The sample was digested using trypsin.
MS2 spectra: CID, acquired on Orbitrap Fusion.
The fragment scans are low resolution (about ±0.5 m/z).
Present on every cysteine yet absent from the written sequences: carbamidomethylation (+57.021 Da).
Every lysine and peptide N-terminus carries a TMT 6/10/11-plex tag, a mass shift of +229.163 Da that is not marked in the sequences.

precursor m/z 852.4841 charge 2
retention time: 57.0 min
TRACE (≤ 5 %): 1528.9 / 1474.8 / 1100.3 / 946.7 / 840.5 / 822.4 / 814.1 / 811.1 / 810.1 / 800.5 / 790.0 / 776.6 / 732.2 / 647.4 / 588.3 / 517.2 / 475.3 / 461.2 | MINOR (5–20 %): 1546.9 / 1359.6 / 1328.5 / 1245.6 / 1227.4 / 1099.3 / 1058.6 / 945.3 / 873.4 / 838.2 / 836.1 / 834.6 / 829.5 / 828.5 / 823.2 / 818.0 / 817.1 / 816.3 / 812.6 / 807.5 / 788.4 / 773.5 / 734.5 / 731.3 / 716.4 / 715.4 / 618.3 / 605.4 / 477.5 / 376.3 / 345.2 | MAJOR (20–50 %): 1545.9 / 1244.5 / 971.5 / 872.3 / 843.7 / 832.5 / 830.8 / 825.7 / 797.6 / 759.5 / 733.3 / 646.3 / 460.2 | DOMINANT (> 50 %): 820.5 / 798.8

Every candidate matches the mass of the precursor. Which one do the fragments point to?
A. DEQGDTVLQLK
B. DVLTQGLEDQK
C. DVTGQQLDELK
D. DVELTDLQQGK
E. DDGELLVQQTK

E
Count the b and y ions that match: 5 for A, 6 for B, 7 for C, 4 for D and 19 for E.

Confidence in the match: 0.99
Peak assignments:
  376.3 y1 +K
  477.5 y2 +T
  605.4 y3 +Q
  733.3 y4 +Q
  832.5 y5 +V
  945.3 y6 +L
  1058.6 y7 +L
  1244.5 y9 +GE
  1359.6 y10 +D
  345.2 b1 +D
  460.2 b2 +D
  517.2 b3 +G
  646.3 b4 +E
  759.5 b5 +L
  872.3 b6 +L
  971.5 b7 +V
  1227.4 b9 +QQ
  1328.5 b10 +T
  588.3 y3-17
  715.4 y4-18
  716.4 y4-17
  618.3 a4
  731.3 a5
  843.7 parent-18(2+)
  461.2 b2 iso1
  647.4 b4 iso1
  734.5 y4 iso1
  873.4 b6 iso1
  1245.6 y9 iso1